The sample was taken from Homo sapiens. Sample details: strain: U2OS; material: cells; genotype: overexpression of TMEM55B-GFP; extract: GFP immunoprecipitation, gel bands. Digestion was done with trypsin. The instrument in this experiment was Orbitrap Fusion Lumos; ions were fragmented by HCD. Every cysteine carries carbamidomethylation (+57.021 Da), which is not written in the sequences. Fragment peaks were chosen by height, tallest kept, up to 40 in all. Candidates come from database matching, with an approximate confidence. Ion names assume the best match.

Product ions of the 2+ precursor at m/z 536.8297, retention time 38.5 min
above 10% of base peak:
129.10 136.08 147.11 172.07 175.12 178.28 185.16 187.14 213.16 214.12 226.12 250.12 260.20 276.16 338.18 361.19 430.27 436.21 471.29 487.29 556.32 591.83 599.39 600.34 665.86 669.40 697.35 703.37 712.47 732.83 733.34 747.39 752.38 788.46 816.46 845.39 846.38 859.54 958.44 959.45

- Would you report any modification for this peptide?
  No modification to report.

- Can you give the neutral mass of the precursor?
  The expression (m/z − 1.00728) × 2 evaluates to 1071.645 Da.

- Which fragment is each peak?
  147.11 (y1 +K); 260.20 (y2 +L); 471.29 (y4 +PN); 599.39 (y5 +K); 712.47 (y6 +L); 859.54 (y7 +F); 430.27 (y7²⁺); 487.29 (y8²⁺ +N); 214.12 (b2 +VN); 361.19 (b3 +F); 129.10 (y1-H2O)

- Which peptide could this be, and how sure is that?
  #1 VNFLKPNLK (confidence 99%)

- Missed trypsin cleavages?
  The peptide contains none.